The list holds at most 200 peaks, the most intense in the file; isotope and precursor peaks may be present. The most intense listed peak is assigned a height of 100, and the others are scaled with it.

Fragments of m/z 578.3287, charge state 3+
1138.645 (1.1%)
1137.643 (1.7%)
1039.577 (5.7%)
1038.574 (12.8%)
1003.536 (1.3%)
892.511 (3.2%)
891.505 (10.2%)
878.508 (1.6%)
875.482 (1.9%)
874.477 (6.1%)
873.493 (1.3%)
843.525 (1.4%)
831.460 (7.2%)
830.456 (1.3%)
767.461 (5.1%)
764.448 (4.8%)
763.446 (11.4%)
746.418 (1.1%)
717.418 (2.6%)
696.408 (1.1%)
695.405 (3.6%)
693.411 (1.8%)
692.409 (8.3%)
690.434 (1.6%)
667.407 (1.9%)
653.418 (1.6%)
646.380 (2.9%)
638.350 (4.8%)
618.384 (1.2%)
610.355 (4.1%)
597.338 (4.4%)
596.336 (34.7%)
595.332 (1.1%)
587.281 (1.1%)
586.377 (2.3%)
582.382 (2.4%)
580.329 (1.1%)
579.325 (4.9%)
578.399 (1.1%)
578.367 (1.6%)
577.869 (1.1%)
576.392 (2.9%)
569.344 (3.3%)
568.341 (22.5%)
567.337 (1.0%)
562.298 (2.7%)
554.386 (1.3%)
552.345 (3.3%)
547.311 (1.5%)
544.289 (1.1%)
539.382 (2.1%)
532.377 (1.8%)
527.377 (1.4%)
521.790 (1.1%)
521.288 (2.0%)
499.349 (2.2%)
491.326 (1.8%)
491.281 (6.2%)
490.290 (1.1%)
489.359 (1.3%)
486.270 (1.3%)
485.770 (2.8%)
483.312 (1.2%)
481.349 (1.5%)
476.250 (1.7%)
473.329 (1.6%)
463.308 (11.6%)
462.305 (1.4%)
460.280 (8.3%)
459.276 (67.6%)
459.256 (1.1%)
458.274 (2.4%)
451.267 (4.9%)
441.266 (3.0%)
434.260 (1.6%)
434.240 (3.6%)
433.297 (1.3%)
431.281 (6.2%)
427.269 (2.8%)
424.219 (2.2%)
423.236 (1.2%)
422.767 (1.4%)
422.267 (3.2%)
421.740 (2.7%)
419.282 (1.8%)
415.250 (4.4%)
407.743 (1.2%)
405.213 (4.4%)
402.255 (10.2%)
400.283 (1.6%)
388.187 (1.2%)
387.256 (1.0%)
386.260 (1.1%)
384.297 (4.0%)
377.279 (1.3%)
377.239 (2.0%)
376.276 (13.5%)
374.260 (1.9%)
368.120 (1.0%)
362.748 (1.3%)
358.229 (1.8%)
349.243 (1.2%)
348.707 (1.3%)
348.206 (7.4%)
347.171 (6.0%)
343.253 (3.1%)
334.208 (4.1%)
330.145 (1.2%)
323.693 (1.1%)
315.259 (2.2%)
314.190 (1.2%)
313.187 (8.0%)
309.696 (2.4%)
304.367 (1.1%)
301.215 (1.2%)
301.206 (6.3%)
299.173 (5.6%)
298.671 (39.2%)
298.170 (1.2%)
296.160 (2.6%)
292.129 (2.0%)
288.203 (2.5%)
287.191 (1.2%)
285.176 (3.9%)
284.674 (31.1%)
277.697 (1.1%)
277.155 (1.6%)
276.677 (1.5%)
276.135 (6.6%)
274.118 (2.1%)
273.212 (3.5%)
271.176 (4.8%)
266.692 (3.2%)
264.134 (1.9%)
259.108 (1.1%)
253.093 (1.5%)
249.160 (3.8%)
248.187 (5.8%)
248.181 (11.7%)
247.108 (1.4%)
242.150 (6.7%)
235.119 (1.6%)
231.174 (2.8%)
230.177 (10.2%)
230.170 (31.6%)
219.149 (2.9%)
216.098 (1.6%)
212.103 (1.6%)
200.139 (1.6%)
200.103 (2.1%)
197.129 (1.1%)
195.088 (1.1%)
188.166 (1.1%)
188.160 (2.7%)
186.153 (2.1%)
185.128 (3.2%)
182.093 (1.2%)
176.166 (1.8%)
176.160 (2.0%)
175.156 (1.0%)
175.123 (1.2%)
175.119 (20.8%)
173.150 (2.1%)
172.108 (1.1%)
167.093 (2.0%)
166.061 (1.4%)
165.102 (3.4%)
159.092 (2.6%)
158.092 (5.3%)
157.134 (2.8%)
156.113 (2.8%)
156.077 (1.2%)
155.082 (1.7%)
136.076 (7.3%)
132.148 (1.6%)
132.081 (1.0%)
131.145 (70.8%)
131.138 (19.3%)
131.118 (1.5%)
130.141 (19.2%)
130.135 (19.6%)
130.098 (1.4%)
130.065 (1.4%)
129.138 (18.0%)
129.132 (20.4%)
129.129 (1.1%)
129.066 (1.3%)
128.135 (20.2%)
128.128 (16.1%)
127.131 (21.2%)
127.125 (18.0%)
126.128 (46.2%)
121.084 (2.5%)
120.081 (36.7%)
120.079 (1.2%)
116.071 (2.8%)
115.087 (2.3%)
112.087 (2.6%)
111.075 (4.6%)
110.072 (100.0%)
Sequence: (tmt)-ATGHVFQALQYLR
How sure: 99%
Chemical formula: C77[13C]4H126N21[15N]O20
Monoisotopic mass: 1731.9623 Da
Error: +1.1 ppm
Cleavages seen: 11 of 12
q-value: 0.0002
Protein's organism: Homo sapiens
Neutral mass: 1731.964 Da
Order not fixed by the main ion series: L9-Q10
Fragment matches:
mz,ion
110.072,immonium H
131.145,tag reporter
459.276,b3
126.128,tag reporter
298.671,b4^2
120.081,immonium F
596.336,b4
230.170,tag ion
568.341,a4
127.131,tag reporter
175.119,y1
129.132,tag reporter
128.135,tag reporter
130.135,tag reporter
131.138,tag reporter
130.141,tag reporter
127.125,tag reporter
129.138,tag reporter
128.128,tag reporter
1038.574,y8
763.446,y6
402.255,b2
891.505,y7
692.409,y5
460.280,b3+i
313.187,internal-QAL
348.206,b5^2
136.076,immonium Y
242.150,internal-LQ
276.135,internal-FQ
301.206,b1
431.281,a3
874.477,y7-NH3
347.171,internal-FQA
1039.577,y8+i
299.173,b4^2+i
158.092,y1-NH3
451.267,y3
271.176,y2-NH3
764.448,y6+i
111.075,immonium H+i
405.213,internal-LQY
597.338,b4+i
249.160,internal-YL-CO
434.240,y3-NH3
695.405,b5
273.212,a1
569.344,a4+i
185.128,internal-AL
892.511,y7+i
441.266,b3-H2O
485.770,b7^2
231.174,tag ion+i
157.134,internal-AL-CO
421.740,b6^2
562.298,y4-NH3
112.087,immonium R-NH3
288.203,y2
121.084,immonium F+i
200.103,internal-QA
521.288,b8^2
292.129,internal-QY
167.093,internal-GH-CO
374.260,a2
264.134,internal-QY-CO
875.482,y7-NH3+i
667.407,a5
693.411,y5+i
476.250,internal-ALQY
1137.643,y9
277.155,internal-YL
132.148,tag reporter+i
348.707,b5^2+i
486.270,b7^2+i
314.190,internal-QAL+i
129.129,tag reporter
195.088,internal-GH
746.418,y6-NH3
172.108,internal-QA-CO
521.790,b8^2+i
696.408,b5+i
1138.645,y9+i

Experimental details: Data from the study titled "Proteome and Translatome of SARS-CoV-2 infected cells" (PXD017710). Species: Homo sapiens. Sample details: run type: fraction series; material: cells; fraction: 8. For digestion, trypsin was used. Fragmentation was carried out by HCD, with Q Exactive HF as the instrument.